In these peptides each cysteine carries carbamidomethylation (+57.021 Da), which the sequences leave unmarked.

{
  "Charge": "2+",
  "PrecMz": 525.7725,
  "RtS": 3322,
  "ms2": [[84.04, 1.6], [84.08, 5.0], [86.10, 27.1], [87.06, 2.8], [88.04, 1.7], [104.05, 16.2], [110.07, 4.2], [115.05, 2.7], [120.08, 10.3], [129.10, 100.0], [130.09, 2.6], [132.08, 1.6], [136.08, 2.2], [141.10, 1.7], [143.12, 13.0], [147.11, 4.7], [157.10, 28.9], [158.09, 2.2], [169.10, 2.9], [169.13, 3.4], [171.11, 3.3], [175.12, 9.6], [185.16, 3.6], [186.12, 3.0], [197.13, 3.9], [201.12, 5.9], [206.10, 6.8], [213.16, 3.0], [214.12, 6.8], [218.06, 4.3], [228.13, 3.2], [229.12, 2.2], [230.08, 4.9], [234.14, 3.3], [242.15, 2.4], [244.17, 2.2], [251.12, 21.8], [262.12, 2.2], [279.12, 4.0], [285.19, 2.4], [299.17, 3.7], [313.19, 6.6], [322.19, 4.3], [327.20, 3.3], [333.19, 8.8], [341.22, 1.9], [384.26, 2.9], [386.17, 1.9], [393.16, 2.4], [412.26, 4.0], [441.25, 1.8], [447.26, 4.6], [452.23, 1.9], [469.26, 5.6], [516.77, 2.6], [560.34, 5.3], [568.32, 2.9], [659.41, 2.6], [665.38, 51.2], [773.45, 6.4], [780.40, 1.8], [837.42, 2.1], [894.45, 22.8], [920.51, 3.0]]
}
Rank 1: GVGGDPVFFR
Probability correct: 0.99
Chemical formula: C49H71N13O13
Calculated monoisotopic mass: 1049.5294 Da
Precursor error: +1.0 ppm
Explained intensity: 59%
Bond coverage: 8 of 9
Measured neutral mass: 1049.530 Da
Ions assigned: 175.12 -> y1, 322.19 -> y2, 469.26 -> y3, 568.32 -> y4, 665.38 -> y5, 333.19 -> y5²⁺, 780.40 -> y6, 837.42 -> y7, 894.45 -> y8, 157.10 -> b2, 214.12 -> b3, 386.17 -> b5, 158.09 -> y1-NH3, 452.23 -> y3-NH3, 129.10 -> a2, 186.12 -> a3, 516.77 -> prec-H2O²⁺, 87.06 -> int(GG-CO), 115.05 -> int(GG), 169.13 -> int(PV-CO), 197.13 -> int(PV), 230.08 -> int(GGD), 88.04 -> immonium D, 120.08 -> immonium F

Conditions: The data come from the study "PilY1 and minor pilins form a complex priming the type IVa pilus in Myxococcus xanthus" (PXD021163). Organism: Myxococcus xanthus DK 1622. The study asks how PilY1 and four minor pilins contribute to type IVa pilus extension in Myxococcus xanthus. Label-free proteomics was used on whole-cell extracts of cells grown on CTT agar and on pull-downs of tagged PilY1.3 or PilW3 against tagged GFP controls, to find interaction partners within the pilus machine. Sample conditions: strain: DK1622 derivative. Protease used: trypsin. Instrument = Q Exactive.